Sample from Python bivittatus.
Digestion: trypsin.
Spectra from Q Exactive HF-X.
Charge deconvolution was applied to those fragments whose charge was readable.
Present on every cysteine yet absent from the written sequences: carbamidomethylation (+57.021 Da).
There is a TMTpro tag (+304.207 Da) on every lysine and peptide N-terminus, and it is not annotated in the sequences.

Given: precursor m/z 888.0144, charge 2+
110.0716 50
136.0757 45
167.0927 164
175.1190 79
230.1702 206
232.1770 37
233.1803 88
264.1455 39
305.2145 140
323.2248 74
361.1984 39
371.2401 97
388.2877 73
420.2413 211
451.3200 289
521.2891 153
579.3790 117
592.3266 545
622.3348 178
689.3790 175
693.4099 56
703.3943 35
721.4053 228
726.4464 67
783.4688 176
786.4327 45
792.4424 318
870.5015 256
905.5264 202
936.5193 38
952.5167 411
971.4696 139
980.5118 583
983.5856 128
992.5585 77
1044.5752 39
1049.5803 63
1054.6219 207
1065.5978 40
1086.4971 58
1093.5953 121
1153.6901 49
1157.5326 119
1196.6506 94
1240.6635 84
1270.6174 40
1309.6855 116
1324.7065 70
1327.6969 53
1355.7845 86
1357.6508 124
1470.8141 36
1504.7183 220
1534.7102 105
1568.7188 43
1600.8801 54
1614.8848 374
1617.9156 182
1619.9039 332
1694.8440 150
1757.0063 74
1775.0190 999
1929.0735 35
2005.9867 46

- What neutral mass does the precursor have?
  (m/z − 1.00728) × 2 = 1774.014 Da.

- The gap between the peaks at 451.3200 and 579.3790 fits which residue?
  Subtraction gives 128.0590, which matches the residue mass of glutamine (Q) (128.0586).

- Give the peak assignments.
  y1 +K: 451.3200
y2 +Q: 579.3790
y3 +F: 726.4464
y4 +G: 783.4688
y5 +S: 870.5015
y6 +L: 983.5856
y7 +A: 1054.6219
y8 +V: 1153.6901
y10 +TT: 1355.7845
b1 +D: 420.2413
b2 +T: 521.2891
b3 +T: 622.3348
b4 +V: 721.4053
b5 +A: 792.4424
b6 +L: 905.5264
b7 +S: 992.5585
b8 +G: 1049.5803
b9 +F: 1196.6506
b10 +Q: 1324.7065
b4-H2O: 703.3943
a4: 693.4099
p: 1775.0190
whole tag: 305.2145

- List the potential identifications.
  DTTVALSGFQK
Reliability: near certain
Not ruled out: n/a

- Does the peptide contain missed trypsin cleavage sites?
  Missed sites: 0.

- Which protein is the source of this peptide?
  Dihydrolipoamide acetyltransferase component of pyruvate dehydrogenase complex (DBT, A0A9F2MVG4), residues 261 to 271.

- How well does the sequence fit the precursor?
  Error in ppm: +1.2 (calculated m/z 888.0134).